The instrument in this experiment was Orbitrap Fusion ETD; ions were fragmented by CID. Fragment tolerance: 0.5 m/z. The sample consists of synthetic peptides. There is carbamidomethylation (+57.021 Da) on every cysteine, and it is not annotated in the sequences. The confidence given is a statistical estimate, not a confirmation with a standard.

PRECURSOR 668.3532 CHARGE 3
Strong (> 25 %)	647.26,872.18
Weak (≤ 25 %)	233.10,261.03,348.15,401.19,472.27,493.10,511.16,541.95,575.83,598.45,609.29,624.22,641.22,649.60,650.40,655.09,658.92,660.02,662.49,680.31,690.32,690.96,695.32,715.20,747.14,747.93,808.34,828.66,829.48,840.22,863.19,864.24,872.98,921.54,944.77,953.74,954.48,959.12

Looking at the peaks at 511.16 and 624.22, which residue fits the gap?
Peak-to-peak difference 113.06; matches leucine or isoleucine (L/I), residue mass 113.08.

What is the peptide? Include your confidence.
PYSYIALIAM(ox)AIAHAPER
ID confidence: confident, 99%

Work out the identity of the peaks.
401.19 -> y3; 472.27 -> y4; 609.29 -> y5; 680.31 -> y6; 541.95 -> y10^2; 598.45 -> y11^2; 655.09 -> y12^2; 690.32 -> y13^2; 747.14 -> y14^2; 828.66 -> y15^2; 872.18 -> y16^2; 953.74 -> y17^2; 261.03 -> b2; 348.15 -> b3; 511.16 -> b4; 624.22 -> b5; 695.32 -> b6; 808.34 -> b7; 921.54 -> b8; 493.10 -> b4-18; 233.10 -> a2

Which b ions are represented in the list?
b2, b3, b4, b5, b6, b7 and b8.

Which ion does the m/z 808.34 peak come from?
You are looking at b7 at m/z 808.34, which corresponds to the first 7 residues (PYSYIAL), charge 1+.